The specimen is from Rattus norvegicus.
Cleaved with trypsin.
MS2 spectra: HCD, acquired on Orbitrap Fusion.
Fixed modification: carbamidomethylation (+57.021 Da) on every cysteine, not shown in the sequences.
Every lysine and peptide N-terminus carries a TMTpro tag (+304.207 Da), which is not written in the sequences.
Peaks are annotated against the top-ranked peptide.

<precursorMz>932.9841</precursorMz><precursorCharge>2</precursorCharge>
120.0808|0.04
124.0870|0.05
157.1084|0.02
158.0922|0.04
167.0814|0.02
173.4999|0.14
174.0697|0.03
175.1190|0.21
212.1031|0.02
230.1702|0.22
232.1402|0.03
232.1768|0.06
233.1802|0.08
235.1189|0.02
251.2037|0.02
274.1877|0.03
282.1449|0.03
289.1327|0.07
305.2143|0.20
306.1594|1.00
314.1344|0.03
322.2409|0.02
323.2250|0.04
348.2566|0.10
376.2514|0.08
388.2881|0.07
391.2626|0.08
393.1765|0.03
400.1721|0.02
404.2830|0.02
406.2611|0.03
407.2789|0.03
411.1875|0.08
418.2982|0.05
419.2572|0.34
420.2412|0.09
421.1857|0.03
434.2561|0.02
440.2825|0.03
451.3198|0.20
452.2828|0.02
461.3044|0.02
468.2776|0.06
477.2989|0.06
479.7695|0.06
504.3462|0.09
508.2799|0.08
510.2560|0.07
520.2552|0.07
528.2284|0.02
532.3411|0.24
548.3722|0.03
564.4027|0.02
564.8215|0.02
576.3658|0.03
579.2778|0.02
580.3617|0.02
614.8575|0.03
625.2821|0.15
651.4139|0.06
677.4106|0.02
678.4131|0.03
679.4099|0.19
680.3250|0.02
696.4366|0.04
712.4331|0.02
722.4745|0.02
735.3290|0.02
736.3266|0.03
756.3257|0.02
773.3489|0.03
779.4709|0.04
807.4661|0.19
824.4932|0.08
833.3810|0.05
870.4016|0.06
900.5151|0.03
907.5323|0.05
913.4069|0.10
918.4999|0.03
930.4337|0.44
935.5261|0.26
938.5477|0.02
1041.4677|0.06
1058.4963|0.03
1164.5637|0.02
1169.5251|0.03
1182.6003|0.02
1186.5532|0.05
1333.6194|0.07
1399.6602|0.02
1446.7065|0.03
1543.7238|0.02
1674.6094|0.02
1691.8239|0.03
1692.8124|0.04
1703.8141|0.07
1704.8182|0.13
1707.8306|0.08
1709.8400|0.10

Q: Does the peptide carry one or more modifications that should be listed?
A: No, nothing to report.

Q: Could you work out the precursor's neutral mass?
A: Computed: 1863.954 Da. Method: (m/z − 1.00728) × 2.

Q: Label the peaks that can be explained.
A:
306.1594  y2
930.4337  y8
419.2572  b1
935.5261  b5
532.3411  b2
175.1190  y1
305.2143  cleaved tag
679.4099  b3
807.4661  b4
625.2821  int PPSEVD
913.4069  y8-NH3
504.3462  a2
411.1875  int PPSE
391.2626  a1
289.1327  y2-NH3
1333.6194  y11
510.2560  int PPSEV
520.2552  y4
1041.4677  y9-NH3
651.4139  a3
907.5323  a5
833.3810  y7
1186.5532  y10
120.0808  immonium F
779.4709  a4
158.0922  y1-NH3
1446.7065  y12
736.3266  y6
1058.4963  y9
282.1449  int PPS
421.1857  y3
314.1344  int PSE
918.4999  b5-NH3
1169.5251  y10-NH3
157.1084  y1-H2O
528.2284  int PSEVD

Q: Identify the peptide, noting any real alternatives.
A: NLFQQPPSEVDMR
Estimated probability: 99%
Alternative assignments: none close

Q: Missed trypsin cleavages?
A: The peptide contains none.

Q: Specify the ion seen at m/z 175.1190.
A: The signal at m/z 175.1190 is annotated y1: the last residue (R), charge 1+.

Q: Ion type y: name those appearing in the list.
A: y1, y2, y3, y4, y6, y7, y8, y9, y10, y11 and y12.